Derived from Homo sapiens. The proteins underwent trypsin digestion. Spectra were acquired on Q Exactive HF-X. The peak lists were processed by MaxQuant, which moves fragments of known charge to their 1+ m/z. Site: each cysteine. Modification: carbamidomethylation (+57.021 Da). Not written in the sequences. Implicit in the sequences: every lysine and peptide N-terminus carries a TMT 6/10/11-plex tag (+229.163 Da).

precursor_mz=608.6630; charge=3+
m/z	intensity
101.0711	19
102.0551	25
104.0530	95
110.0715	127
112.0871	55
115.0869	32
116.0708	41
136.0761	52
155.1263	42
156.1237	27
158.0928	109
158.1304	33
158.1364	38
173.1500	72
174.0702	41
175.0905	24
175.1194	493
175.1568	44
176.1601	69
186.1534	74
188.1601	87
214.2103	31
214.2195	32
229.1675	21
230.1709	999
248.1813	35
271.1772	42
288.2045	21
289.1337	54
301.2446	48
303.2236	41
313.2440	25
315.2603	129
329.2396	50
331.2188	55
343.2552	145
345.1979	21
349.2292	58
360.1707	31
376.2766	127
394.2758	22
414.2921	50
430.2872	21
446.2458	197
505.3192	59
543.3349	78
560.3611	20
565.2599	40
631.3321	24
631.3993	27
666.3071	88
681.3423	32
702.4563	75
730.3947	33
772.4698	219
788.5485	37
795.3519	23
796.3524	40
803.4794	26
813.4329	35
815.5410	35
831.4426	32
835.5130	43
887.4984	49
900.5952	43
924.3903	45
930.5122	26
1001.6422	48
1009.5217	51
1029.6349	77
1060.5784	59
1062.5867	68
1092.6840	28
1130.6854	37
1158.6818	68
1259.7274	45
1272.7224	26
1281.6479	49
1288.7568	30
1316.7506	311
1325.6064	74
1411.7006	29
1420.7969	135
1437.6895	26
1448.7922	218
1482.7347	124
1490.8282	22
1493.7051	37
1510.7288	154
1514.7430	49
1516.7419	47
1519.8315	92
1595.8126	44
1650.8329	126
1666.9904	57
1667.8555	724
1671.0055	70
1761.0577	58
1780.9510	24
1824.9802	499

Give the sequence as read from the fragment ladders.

The precursor's neutral mass is 1822.967 Da, given m/z 608.6630 and charge 3+.

The y ladder begins at 19.018 (water plus a proton) and is read from the C-terminus:
y1 175.1194: +156.1016 = R
y ion 565.2599: +390.1405 = an unassigned stretch
y ion 666.3071: +101.0472 = T
y ion 795.3519: +129.0448 = E
y ion 924.3903: +129.0384 = E
y ion 1281.6479: +357.2576 = K(+229.16)
Going from the last y ion to the whole peptide (MH+): 542.33 = an unassigned stretch

b ladder from the N-terminus, baseline proton = 1.007:
b1 343.2552: +342.2479 = L/I with the terminal +229.16
b2 414.2921: +71.0369 = A
b3 543.3349: +129.0428 = E
b4 900.5952: +357.2603 = K(+229.16)
b5 1029.6349: +129.0397 = E
b6 1158.6818: +129.0469 = E
b7 1259.7274: +101.0456 = T
b8 1316.7506: +57.0232 = G

Joining the ladders at b 1316.7506 and y 175.1194: 333.11 = a gap (could be M(+15.99) + W, in either order)

So far the sequence reads LAEKEETG[333.11]R, with masses in place of the unread parts. Leu and Ile weigh the same, so both are written L.

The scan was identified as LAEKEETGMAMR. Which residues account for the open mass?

333.11 = MAM (calculated 333.118)
The peptide's calculated mass is 1822.969 Da.

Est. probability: 0.99
Matched peaks:
mz,ion
102.0551,Imm-E
104.0530,Imm-M
112.0871,Imm-R-NH3
158.0928,y1-NH3
175.1194,y1
230.1709,whole tag
289.1337,y2-NH3
315.2603,a1
343.2552,b1
360.1707,y3-NH3
414.2921,b2
543.3349,b3
565.2599,y5
666.3071,y6
795.3519,y7
900.5952,b4
924.3903,y8
1001.6422,a5
1029.6349,b5
1130.6854,a6
1158.6818,b6
1259.7274,b7
1281.6479,y9
1288.7568,a8
1316.7506,b8